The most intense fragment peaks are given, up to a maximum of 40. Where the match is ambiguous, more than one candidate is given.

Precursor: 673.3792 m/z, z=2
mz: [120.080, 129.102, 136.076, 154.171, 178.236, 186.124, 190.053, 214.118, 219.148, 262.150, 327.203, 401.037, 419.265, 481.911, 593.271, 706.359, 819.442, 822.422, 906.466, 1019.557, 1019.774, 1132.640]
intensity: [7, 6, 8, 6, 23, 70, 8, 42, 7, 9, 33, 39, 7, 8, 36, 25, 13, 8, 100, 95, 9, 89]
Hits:
- NVLLSLLAMESR 99%
Formula: C58H104N16O18S; Neutral mass: 1344.744 Da; Order taken from the database: N1-V2, A8-E10, S11-R12
Peak annotations: y_2 262.150; y_5 593.271; y_6 706.359; y_7 819.442; y_8 906.466; y_9 1019.557; y_10 1132.640; b_2 214.118; b_3 327.203; a_2 186.124

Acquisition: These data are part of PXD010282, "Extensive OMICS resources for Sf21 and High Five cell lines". The study's record names Spodoptera frugiperda and Trichoplusia ni. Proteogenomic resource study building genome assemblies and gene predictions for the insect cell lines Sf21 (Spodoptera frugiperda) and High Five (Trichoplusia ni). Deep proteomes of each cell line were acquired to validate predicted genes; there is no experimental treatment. Sample details: strain: High Five; material: cells; extract: tryptic peptides, high pH reversed-phase prefractionated; method: MaxQuant Andromeda peak list, HCD FTMS. Proteolytic enzyme: trypsin. These are deconvoluted peaks, so an ion of higher charge, the precursor included, can appear at its 1+ m/z.